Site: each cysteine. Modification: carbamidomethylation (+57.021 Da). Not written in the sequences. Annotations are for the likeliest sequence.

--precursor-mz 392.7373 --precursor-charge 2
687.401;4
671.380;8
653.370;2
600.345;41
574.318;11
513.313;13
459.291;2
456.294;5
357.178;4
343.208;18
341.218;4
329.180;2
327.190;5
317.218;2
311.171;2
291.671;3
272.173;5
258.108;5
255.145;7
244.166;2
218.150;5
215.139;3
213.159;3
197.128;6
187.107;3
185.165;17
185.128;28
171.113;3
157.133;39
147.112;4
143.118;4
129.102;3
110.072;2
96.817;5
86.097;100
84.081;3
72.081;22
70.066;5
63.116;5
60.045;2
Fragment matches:
m/z 60.045: immonium S
m/z 70.066: immonium P
m/z 86.097: immonium L/I
m/z 143.118: internal-GI-CO
m/z 157.133: a2
m/z 171.113: internal-GI
m/z 185.128: b2
m/z 244.166: a3
m/z 255.145: y2-NH3
m/z 272.173: y2
m/z 291.671: y6-H2O++
m/z 311.171: b4-H2O
m/z 327.190: y7-H2O++
m/z 329.180: b4
m/z 343.208: y3
m/z 456.294: y4
m/z 513.313: b6
m/z 600.345: y6
m/z 653.370: y7-H2O
m/z 671.380: y7
Suggested sequence: LASGIAPR, high, 98%
Molecular formula: C34H61N11O10 | Mass error: -0.3 ppm | Intensity explained: 72% | Bond coverage: 5 of 7 | Precursor neutral mass: 783.460 Da

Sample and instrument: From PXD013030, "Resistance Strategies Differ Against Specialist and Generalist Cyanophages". Conditions of this sample: organism: Synechococcus; treatment: cyanophage infection. Proteins were cut into peptides with trypsin. The fragmentation method was HCD, and the measurements were made on Q Exactive.